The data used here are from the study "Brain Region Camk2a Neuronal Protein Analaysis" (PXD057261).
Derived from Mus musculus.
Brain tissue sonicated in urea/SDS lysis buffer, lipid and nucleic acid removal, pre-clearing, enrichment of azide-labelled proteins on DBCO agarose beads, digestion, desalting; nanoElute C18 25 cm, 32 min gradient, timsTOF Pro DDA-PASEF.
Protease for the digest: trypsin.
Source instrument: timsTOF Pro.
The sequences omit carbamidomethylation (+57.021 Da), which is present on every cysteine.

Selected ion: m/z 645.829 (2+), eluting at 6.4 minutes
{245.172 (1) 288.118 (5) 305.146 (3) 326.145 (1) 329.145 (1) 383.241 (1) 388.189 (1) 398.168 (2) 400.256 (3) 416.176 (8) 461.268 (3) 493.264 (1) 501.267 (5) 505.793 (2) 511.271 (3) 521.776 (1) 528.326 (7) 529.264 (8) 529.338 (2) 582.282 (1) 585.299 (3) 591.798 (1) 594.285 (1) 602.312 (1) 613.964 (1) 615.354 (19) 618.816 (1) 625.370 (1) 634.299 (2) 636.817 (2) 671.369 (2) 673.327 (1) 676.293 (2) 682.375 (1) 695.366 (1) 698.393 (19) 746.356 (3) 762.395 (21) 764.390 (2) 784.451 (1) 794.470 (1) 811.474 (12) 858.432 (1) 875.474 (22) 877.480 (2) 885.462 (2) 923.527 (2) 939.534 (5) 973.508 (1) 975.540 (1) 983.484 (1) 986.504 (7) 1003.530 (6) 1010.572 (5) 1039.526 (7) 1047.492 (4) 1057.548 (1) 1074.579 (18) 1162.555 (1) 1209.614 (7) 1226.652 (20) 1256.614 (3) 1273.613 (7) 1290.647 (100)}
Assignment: SEAQLM(+15.99)SGARPK (prob. 99%)
Molecular formula: C52H91N17O19S
Explained intensity: 74%
From protein: G-protein coupled receptor-associated sorting protein 2 (Gprasp2, Q8BUY8)
Residues the ladder does not order: G8-R10, P11-K12
Ion assignments: b3 (288.12) | EAQ internal (329.15) | y3-17 (383.24) | b4-18 (398.17) | b4 (416.18) | y9-18^2 (493.26) | a5 (501.27) | y5 (528.33) | b5 (529.26) | y11^2 (602.31) | y6 (615.35) | precursor-18^2 (636.82) | b6 (676.29) | y7-64 (698.39) | y7 (762.40) | y8-64 (811.47) | y8 (875.47) | y9-64 (939.53) | b10-64 (983.48) | y9-17 (986.50) | y9 (1003.53) | y10-64 (1010.57) | b10 (1047.49) | y10-17 (1057.55) | y10 (1074.58) | precursor (1290.65)